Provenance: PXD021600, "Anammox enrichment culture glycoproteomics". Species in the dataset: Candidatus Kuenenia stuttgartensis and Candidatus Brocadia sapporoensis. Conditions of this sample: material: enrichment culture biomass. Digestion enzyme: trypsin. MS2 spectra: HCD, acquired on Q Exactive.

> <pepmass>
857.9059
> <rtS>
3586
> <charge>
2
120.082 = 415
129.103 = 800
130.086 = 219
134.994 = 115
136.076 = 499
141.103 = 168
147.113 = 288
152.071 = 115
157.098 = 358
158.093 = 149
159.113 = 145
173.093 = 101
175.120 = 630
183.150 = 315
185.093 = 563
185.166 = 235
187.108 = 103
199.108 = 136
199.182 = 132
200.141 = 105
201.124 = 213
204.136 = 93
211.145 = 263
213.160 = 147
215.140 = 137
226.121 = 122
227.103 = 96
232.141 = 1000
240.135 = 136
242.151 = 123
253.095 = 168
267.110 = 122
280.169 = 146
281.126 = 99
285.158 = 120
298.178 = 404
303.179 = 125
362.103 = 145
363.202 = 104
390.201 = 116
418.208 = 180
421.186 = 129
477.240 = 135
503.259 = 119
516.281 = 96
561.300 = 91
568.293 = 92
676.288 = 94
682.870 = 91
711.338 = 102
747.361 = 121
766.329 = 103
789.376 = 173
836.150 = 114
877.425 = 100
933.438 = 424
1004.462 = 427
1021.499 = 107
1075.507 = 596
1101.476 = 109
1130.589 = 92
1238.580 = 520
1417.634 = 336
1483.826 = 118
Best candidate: unassigned